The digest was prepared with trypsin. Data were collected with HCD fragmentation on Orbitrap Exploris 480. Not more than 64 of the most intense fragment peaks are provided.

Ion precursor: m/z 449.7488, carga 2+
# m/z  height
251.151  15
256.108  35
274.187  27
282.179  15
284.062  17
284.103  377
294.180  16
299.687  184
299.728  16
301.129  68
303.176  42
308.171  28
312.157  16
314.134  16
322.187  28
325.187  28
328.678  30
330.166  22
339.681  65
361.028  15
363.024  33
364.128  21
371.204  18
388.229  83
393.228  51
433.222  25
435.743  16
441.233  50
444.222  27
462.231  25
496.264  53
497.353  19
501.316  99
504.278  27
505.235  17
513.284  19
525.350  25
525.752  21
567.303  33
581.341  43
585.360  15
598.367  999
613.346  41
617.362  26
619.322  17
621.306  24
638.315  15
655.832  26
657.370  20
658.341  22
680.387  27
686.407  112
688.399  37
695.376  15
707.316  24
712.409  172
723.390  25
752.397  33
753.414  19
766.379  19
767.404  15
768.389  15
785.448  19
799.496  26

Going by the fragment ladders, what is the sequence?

Neutral precursor mass: 897.483 Da, from m/z 449.7488 at charge 2+.

Starting from water plus a proton (19.018), the y series reads from the C-terminus:
y2 274.187: +255.169 = a gap that fits R + V (order open)
y3 388.229: +114.042 = N
y4 501.316: +113.087 = L/I
y5 598.367: +97.051 = P
y6 712.409: +114.042 = N
Subtracting the last y ion from MH+: 186.08 = W

What the steps support is WNPLN<255.169>; they leave the rest open. I and L are not distinguished.

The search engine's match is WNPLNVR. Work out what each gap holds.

255.169 Da is VR, whose residues add up to 255.170.
Peptide mass: 897.482 Da (calculated).

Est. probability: 0.99
Fragment matches: 274.19 (y2); 388.23 (y3); 501.32 (y4); 598.37 (y5); 299.69 (y5++); 712.41 (y6); 301.13 (b2); 371.20 (y3-NH3); 581.34 (y5-NH3); 284.10 (b2-NH3); 441.23 (precursor-NH3++); 325.19 (internal NPL)